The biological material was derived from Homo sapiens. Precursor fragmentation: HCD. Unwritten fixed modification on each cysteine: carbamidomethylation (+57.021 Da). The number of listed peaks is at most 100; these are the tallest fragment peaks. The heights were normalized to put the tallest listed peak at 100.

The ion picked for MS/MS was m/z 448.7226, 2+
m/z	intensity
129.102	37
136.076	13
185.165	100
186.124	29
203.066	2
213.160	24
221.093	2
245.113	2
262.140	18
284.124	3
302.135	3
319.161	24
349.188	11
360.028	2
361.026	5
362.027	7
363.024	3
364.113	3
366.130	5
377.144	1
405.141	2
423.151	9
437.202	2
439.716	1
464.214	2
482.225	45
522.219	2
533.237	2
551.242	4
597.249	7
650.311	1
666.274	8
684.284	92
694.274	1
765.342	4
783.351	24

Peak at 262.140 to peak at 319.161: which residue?
The step is 57.021; glycine (G) has residue mass 57.021 and matches it.

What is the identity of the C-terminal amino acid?
Residue: aspartate (D).

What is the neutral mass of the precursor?
895.431 Da = 2 × (m/z − 1.00728).

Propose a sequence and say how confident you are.
IVSDYGKD
ID confidence: secure

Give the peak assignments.
136.076 (immonium Y), 185.165 (a2), 186.124 (int GK), 203.066 (int SD), 213.160 (b2), 221.093 (int YG), 245.113 (y2-NH3), 262.140 (y2), 302.135 (y3-NH3), 319.161 (y3), 349.188 (int YGK), 366.130 (int SDY), 423.151 (int SDYG), 439.716 (prec-H2O 2+), 464.214 (y4-H2O), 482.225 (y4), 597.249 (y5), 666.274 (y6-H2O), 684.284 (y6), 765.342 (y7-H2O), 783.351 (y7)

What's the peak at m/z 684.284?
The ion at m/z 684.284 is y6, corresponding to the last 6 residues (SDYGKD), charge 1+.